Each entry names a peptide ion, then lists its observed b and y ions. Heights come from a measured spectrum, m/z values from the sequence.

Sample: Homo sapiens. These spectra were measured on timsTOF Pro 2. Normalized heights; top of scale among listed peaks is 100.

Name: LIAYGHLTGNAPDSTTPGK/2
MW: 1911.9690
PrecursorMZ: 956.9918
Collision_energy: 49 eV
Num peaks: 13
227.175 100 b2
298.213 45 b3
301.187 79 y3
461.276 62 b4
655.356 53 b6
768.440 53 b7
802.394 54 y8
869.488 28 b8
987.474 62 y10
1040.552 45 b10
1111.589 33 b11
1145.543 29 y12
1258.627 30 y13

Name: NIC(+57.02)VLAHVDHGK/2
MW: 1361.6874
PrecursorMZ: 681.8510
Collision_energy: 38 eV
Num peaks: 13
341.193 48 y3
388.165 87 b3
456.220 34 y4
487.233 39 b4
555.289 36 y5
600.317 32 b5
692.347 48 y6
763.385 100 y7
808.413 51 b7
876.469 37 y8
975.537 28 y9
1022.509 36 b9
1135.568 13 y10

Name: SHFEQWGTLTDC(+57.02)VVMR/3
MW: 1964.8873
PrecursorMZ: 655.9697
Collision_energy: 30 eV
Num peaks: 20
225.098 77 b2
372.167 48 b3
405.228 67 y3
408.177 43 b6 2+
501.209 100 b4
504.296 49 y4
594.278 71 b10 2+
629.268 47 b5
651.791 78 b11 2+
664.327 47 y5
669.321 63 y11 2+
731.806 44 b12 2+
779.354 71 y6
781.341 41 b13 2+
815.347 31 b6
872.369 44 b7
880.402 58 y7
973.416 57 b8
993.486 30 y8
1094.533 31 y9

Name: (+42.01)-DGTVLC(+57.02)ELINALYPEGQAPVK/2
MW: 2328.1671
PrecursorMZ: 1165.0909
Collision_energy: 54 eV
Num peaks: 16
246.181 45 y2
316.114 24 b3
343.234 42 y3
414.271 17 y4
542.330 29 y5
599.351 21 y6
728.394 40 y7
817.340 20 b7
825.446 100 y8
930.424 27 b8
988.510 7 y9
1101.594 46 y10
1157.551 20 b10
1172.631 13 y11
1228.588 26 b11
1341.672 20 b12

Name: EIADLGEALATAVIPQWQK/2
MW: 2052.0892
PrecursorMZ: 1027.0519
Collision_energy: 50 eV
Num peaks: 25
243.134 8 b2
275.171 7 y2
314.171 6 b3
429.198 15 b4
461.251 12 y3
542.282 7 b5
589.309 7 y4
599.304 29 b6
686.362 100 y5
728.346 15 b7
799.383 14 b8
799.446 20 y6
898.515 13 y7
912.467 11 b9
969.552 8 y8
983.504 5 b10
1070.599 1 y9
1084.552 5 b11
1141.636 8 y10
1155.589 4 b12
1254.658 8 b13
1254.720 2 y11
1325.758 4 y12
1454.800 5 y13
1511.822 2 y14

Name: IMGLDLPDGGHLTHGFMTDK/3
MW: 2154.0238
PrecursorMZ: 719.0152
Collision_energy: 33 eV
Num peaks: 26
302.153 21 b3
363.187 21 y3
415.237 25 b4
494.228 36 y4
530.264 24 b5
593.787 63 y10 2+
622.298 35 y11 2+
641.296 18 y5
643.348 23 b6
650.809 35 y12 2+
740.401 20 b7
756.849 100 y14 2+
757.875 27 b15 2+
813.391 50 y15 2+
835.377 23 y7
870.904 20 y16 2+
927.446 38 y17 2+
936.424 17 y8
947.453 13 b18 2+
955.957 56 y18 2+
1004.966 35 b19 2+
1021.477 17 y19 2+
1049.508 20 y9
1186.567 13 y10
1300.610 26 y12
1512.690 13 y14

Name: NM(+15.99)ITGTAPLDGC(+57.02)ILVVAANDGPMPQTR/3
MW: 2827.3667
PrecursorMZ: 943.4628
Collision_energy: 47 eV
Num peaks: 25
262.086 85 b2
375.170 79 b3
476.217 33 b4
501.278 90 y4
533.239 14 b5
579.272 27 y11 2+
632.318 24 y5
634.286 79 b6
705.324 52 b7
729.371 54 y6
786.393 100 y7
871.440 21 y16 2+
901.420 70 y8
915.460 17 b9
1015.463 48 y9
1030.487 46 b10
1062.532 44 y20 2+
1086.500 58 y10
1087.509 21 b11
1098.051 63 y21 2+
1157.537 36 y11
1247.539 80 b12
1256.605 42 y12
1355.674 37 y13
1468.758 50 y14

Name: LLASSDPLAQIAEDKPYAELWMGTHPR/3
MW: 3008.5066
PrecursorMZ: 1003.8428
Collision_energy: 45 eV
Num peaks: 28
227.175 74 b2
298.213 34 b3
472.277 11 b5
567.300 36 y5
587.304 27 b6
599.295 57 y10 2+
684.356 22 b7
698.340 63 y6
793.401 43 y13 2+
797.440 63 b8
868.477 44 b9
884.420 44 y7
915.436 20 y15 2+
950.954 65 y16 2+
1007.496 47 y17 2+
1071.526 63 y18 2+
1107.044 54 y19 2+
1109.620 41 b11
1126.546 15 y9
1163.586 28 y20 2+
1212.112 36 y21 2+
1222.114 24 b22 2+
1313.142 48 y23 2+
1356.658 100 y24 2+
1360.647 34 y11
1392.177 44 y25 2+
1448.719 50 y26 2+
1457.699 24 y12

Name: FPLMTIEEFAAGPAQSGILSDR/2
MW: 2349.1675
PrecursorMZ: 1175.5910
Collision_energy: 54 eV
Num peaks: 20
245.128 66 b2
358.213 59 b3
377.178 100 y3
489.253 46 b4
490.262 87 y4
590.301 84 b5
660.367 82 y6
703.385 36 b6
747.400 44 y7
832.427 81 b7
875.458 77 y8
946.495 58 y9
961.470 63 b8
1043.548 32 y10
1100.569 57 y11
1108.538 30 b9
1171.607 53 y12
1179.575 7 b10
1242.644 58 y13
1518.755 38 y15